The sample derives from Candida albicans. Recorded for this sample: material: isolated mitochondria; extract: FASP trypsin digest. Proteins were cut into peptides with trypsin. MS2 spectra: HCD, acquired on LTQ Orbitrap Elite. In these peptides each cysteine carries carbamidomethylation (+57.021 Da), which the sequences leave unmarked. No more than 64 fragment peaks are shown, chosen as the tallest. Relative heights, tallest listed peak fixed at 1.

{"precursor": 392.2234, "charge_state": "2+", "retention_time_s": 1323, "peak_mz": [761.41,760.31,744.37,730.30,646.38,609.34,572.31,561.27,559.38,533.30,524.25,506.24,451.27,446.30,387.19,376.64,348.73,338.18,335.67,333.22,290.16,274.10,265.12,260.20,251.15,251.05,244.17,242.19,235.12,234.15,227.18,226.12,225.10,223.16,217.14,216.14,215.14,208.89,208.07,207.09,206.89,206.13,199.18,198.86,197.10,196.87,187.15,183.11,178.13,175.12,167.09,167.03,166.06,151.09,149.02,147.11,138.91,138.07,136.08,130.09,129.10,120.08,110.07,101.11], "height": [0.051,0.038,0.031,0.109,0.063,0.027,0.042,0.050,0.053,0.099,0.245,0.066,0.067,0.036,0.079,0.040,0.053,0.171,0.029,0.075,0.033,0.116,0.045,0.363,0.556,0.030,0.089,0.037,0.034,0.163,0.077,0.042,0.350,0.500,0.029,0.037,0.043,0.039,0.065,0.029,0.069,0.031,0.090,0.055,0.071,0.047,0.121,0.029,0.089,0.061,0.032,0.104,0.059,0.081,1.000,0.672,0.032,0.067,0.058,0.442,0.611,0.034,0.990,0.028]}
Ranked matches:
- HLTGDIK | firm
Modified residues: none; Calculated monoisotopic mass: 782.4287 Da; Precursor mass error: +4.6 ppm; Intensity explained: 56%; Taxon: Candida albicans; Neutral mass: 782.432 Da; Order taken from the database: T3-D5
Peak assignments: 101.11 [imm. K]; 110.07 [imm. H]; 129.10 [y1-H2O]; 130.09 [y1-NH3]; 147.11 [y1]; 187.15 [int. LT-CO]; 215.14 [int. LT]; 223.16 [a2]; 242.19 [y2-H2O]; 251.15 [b2]; 260.20 [y2]; 274.10 [int. TGD]; 387.19 [int. LTGD]; 506.24 [b5-H2O]; 524.25 [b5]; 533.30 [y5]; 646.38 [y6]